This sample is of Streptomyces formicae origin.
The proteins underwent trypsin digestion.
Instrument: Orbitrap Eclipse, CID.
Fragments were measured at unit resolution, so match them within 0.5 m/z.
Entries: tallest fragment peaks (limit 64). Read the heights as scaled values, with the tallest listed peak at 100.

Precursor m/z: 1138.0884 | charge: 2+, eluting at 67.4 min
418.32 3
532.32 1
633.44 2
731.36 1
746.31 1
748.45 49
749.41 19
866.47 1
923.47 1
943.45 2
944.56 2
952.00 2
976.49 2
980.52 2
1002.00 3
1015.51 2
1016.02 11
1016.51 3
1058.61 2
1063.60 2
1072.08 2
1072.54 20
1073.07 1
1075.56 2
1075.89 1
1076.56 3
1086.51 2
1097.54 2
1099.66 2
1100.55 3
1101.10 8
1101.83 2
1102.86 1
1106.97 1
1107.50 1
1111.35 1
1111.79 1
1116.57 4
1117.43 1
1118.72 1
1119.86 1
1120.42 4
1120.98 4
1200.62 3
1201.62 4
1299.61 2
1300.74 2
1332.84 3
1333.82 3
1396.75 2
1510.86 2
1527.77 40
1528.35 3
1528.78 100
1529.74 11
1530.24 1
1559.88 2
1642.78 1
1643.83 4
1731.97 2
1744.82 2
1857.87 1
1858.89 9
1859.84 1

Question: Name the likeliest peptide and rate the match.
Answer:
  (+304.21)-LNTDPMVTRPETAGGGGALGG (99%)

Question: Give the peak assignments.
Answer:
m/z 748.45: b4
m/z 1527.77: y17
m/z 1072.54: b19++
m/z 749.41: b4 iso1
m/z 418.32: b1
m/z 1200.62: y14
m/z 1100.55: b20++
m/z 1332.84: b9
m/z 1099.66: y13
m/z 943.45: y12
m/z 1075.56: b7
m/z 1058.61: b7-NH3
m/z 944.56: y12 iso1